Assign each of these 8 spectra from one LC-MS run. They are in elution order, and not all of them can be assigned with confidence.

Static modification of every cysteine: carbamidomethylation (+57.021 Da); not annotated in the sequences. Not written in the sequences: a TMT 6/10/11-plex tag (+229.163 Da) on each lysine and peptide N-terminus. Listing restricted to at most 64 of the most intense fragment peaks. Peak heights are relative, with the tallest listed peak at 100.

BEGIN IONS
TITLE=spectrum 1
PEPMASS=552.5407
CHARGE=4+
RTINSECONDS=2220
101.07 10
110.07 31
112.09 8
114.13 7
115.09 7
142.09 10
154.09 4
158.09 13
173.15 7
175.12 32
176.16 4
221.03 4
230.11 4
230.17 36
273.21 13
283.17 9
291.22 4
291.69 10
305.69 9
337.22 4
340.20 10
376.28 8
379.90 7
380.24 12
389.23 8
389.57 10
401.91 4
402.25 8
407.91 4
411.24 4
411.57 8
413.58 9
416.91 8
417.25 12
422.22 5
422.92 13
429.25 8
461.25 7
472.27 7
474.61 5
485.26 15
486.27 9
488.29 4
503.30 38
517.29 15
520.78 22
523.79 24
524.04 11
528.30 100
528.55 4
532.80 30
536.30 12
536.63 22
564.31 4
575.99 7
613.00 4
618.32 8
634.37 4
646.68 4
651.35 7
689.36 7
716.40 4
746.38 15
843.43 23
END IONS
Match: RSHS[Phospho]KETPGADTQVR (0.60); RSHSKET[Phospho]PGADTQVR (0.30); RS[Phospho]HSKETPGADTQVR (0.05)
Neutral mass: 2206.134 Da
Explained peaks, taking the likeliest candidate:
mz,ion
101.07,Imm-Q
110.07,Imm-H
112.09,Imm-R-NH3
158.09,y1-NH3
175.12,y1
230.17,cleaved tag
305.69,b3^2
340.20,b4-H3PO4^2
402.25,y3
422.22,y8^2
486.27,y4-NH3
503.30,y4
618.32,y5
689.36,y6
746.38,y7
843.43,y8

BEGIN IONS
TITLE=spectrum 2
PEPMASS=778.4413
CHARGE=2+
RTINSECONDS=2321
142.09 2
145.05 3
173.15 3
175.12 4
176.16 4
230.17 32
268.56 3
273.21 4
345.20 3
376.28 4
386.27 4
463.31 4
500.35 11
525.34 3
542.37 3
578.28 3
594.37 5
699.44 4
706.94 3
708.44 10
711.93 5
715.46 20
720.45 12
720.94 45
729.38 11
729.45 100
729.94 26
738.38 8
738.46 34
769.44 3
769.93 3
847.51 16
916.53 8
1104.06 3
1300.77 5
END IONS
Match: RRS[Phospho]PSLSSK (0.95)
Formula: C57[13C]8H117N18[15N]2O21P | Bond coverage: 5 of 8 | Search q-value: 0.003 | Neutral mass: 1554.868 Da
Explained peaks:
mz,ion
230.17,cleaved tag
376.28,y1
386.27,b1
463.31,y2
525.34,b2-NH3
542.37,b2
708.44,b4-H3PO4
729.45,parent-H3PO4^2
769.44,parent-H2O^2
769.93,parent-NH3^2
847.51,y6
916.53,y7-H3PO4

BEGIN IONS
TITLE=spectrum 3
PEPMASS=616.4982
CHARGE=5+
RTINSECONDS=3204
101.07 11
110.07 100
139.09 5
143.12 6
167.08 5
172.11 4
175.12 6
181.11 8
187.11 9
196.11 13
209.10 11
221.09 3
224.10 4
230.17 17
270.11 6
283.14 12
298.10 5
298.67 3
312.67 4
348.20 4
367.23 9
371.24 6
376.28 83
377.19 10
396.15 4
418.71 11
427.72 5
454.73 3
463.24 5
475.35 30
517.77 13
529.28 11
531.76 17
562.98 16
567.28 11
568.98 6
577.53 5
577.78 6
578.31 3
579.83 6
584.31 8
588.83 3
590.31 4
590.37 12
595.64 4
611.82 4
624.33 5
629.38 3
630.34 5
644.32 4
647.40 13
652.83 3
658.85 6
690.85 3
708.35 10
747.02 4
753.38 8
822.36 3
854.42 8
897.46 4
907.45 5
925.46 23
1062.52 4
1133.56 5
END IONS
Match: HQEETAHAPGQPLHCSTGS[Phospho]PGDVK (0.65); HQEETAHAPGQPLHCS[Phospho]TGSPGDVK (0.20); HQEETAHAPGQPLHCST[Phospho]GSPGDVK (0.15)
Neutral mass: 3077.455 Da
Explained peaks, taking the likeliest candidate:
mz,ion
101.07,Imm-Q
110.07,Imm-H
181.11,int AH-CO
209.10,int AH
230.17,cleaved tag
270.11,int PGD
283.14,int PGQ
298.10,int HC
312.67,b3^2
348.20,int PLH
367.23,b1
376.28,y1
377.19,b4^2
418.71,b5-H2O^2
427.72,b5^2
463.24,b6^2
475.35,y2
531.76,b7^2
567.28,b8^2
590.37,y3
624.33,b3
629.38,y4-H2O
630.34,int PGQPLH
644.32,b10^2
647.40,y4
708.35,b11^2
753.38,b4
854.42,b5
897.46,a6
907.45,b6-H2O
925.46,b6
1062.52,b7
1133.56,b8

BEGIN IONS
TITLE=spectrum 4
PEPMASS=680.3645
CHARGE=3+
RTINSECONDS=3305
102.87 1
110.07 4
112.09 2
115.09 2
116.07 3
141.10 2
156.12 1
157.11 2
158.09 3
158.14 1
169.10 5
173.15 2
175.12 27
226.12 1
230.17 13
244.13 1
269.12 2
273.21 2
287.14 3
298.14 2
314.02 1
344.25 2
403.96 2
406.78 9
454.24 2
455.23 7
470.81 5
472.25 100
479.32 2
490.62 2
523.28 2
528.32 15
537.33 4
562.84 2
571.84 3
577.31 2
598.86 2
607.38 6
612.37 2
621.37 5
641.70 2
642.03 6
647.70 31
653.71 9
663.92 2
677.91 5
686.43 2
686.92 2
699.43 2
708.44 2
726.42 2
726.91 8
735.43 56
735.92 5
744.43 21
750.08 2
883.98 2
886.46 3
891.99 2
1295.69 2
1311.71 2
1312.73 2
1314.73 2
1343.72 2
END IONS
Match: RKS[Phospho]QDSVLDPAER (0.99)
Formula: C77[13C]8H146N23[15N]2O30P | Bond coverage: 4 of 12 | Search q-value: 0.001 | Neutral mass: 2038.072 Da
Explained peaks:
mz,ion
112.09,Imm-R-NH3
141.10,int PA-CO
157.11,y1-H2O
158.09,y1-NH3
169.10,int PA
175.12,y1
230.17,cleaved tag
287.14,y2-NH3
298.14,int PAE
406.78,b3-H3PO4^2
454.24,y4-H2O
455.23,y4-NH3
470.81,b4-H3PO4^2
472.25,y4
528.32,b5-H3PO4^2
571.84,b6-H3PO4^2
577.31,b5^2
621.37,b7-H3PO4^2
647.70,parent-H3PO4^3
677.91,b8-H3PO4^2
726.91,b8^2
735.43,b9-H3PO4^2
886.46,y8

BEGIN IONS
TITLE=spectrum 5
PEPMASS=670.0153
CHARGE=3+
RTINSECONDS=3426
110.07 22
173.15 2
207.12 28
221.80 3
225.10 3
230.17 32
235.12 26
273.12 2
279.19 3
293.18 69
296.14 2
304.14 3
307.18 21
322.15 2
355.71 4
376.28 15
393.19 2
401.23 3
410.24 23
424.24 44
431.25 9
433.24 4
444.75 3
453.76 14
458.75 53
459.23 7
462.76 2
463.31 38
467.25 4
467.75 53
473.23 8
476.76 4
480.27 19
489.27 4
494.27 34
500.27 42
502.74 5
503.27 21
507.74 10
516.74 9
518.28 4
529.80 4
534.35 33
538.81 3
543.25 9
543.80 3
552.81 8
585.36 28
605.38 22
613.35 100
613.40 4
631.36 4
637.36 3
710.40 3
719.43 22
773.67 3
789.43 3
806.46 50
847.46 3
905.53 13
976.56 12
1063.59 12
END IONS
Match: SNS[Phospho]LPHSAVSNAASK (0.90); S[Phospho]NSLPHSAVSNAASK (0.05)
Formula: C76[13C]8H141N22[15N]2O30P | Bond coverage: 10 of 14 | Neutral mass: 2007.024 Da
Explained peaks, taking the likeliest candidate:
mz,ion
110.07,Imm-H
207.12,int PH-CO
225.10,int HS
230.17,cleaved tag
235.12,int PH
273.12,int SNA
296.14,int HSA
304.14,int PHS-H2O
322.15,int PHS
376.28,y1
393.19,int PHSA
424.24,b6-H3PO4^2
431.25,b2
444.75,y7-NH3^2
463.31,y2
467.75,b7-H3PO4^2
473.23,b6^2
480.27,y8-NH3^2
500.27,b3-H3PO4
503.27,b8-H3PO4^2
507.74,b7-H2O^2
516.74,b7^2
534.35,y3
543.25,b8-H2O^2
552.81,b9-H3PO4^2
605.38,y4
613.35,b4-H3PO4
637.36,parent-H3PO4^3
710.40,b5-H3PO4
719.43,y5
789.43,y6-NH3
806.46,y6
847.46,b6-H3PO4
905.53,y7
976.56,y8
1063.59,y9

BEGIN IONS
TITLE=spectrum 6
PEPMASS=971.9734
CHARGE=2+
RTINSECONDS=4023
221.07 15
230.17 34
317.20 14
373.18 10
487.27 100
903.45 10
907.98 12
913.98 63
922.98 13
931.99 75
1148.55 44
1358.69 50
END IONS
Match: SST[Phospho]PLPTVSSSAENTR (0.50); SS[Phospho]TPLPTVSSSAENTR (0.10)
Neutral mass: 1941.932 Da
Explained peaks, taking the likeliest candidate:
mz,ion
230.17,cleaved tag
317.20,b1
373.18,y3-NH3
487.27,b3-H3PO4
922.98,parent-H3PO4^2
1148.55,y11
1358.69,y13

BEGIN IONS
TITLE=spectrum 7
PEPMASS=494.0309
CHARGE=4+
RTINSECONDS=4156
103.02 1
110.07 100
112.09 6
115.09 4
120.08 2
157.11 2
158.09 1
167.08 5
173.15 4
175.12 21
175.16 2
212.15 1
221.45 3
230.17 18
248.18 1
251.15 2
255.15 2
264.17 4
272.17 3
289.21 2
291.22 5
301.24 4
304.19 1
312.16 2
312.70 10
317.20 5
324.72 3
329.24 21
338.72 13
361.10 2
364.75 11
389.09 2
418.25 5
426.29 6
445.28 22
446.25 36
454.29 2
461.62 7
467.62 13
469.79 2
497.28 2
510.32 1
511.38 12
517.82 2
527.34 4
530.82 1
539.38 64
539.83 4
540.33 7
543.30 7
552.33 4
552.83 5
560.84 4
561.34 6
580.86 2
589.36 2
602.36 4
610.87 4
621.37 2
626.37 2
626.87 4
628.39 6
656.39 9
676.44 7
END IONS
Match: SEPLVSGIRT[Phospho]PPVRR (0.60); SEPLVS[Phospho]GIRTPPVRR (0.35)
Neutral mass: 1972.094 Da
Explained peaks, taking the likeliest candidate:
mz,ion
112.09,Imm-R-NH3
157.11,y1-H2O
158.09,y1-NH3
175.12,y1
230.17,cleaved tag
264.17,y4^2
289.21,a1
304.19,y5-NH3^2
312.70,y5^2
317.20,b1
418.25,a2
446.25,b2
510.32,y4-NH3
527.34,y4
543.30,b3
560.84,y10-H3PO4^2
626.37,b10-H3PO4^2
628.39,a4
656.39,b4

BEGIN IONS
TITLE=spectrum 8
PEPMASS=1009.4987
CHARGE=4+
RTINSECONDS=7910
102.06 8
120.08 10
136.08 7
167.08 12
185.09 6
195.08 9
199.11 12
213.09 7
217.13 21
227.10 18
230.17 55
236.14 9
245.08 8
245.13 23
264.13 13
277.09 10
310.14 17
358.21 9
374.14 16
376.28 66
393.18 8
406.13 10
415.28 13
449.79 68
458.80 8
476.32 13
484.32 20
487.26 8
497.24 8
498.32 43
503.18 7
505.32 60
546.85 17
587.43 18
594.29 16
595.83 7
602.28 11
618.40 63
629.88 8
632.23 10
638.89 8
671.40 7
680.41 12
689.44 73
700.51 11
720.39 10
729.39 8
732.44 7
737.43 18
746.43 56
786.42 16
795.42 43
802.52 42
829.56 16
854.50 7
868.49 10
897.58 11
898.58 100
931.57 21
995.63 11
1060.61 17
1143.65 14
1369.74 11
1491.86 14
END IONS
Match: KLES[Phospho]PPPSTNPFLEDETT[Phospho]PEM[Oxidation]EELALEK (0.80); KLES[Phospho]PPPSTNPFLEDET[Phospho]TPEM[Oxidation]EELALEK (0.20)
Neutral mass: 4033.966 Da
Explained peaks, taking the likeliest candidate:
mz,ion
102.06,Imm-E
120.08,Imm-F
167.08,int PS-H2O
185.09,int PS
199.11,int PE-CO
217.13,int PF-CO
227.10,int PE
230.17,cleaved tag
245.08,int ED
245.13,int PF
277.09,int EM[Oxidation]
358.21,int PFL
374.14,int PEM[Oxidation]
376.28,y1
406.13,int EM[Oxidation]E
415.28,b3^2
449.79,b4-H3PO4^2
487.26,int PFLE
497.24,int PPSTN
498.32,b5-H3PO4^2
503.18,int PEM[Oxidation]E
505.32,y2
546.85,b6-H3PO4^2
587.43,b1
594.29,int PPPSTN
595.83,b6^2
602.28,int PFLED
618.40,y3
632.23,int PEM[Oxidation]EE
638.89,b8-H3PO4^2
689.44,y4
700.51,b2
729.39,b9-H2O^2
746.43,b10-H3PO4^2
786.42,b10-H2O^2
795.42,b10^2
802.52,y5
829.56,b3
868.49,b12-H3PO4^2
898.58,b4-H3PO4
931.57,y6
995.63,b5-H3PO4
1060.61,y7
1143.65,y8-CH4SO
1369.74,y10-CH4SO
1491.86,b10-H3PO4

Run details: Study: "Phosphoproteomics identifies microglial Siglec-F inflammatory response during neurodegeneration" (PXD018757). Sampled organism(s): Mus musculus. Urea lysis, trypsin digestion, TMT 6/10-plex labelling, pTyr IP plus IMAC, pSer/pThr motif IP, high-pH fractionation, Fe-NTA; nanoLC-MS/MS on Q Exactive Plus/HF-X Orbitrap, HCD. Sample conditions: method: TMT labelled, phosphopeptide enrichment, LC-MS/MS. Digestion of the proteins employed trypsin. Spectra were acquired by HCD fragmentation.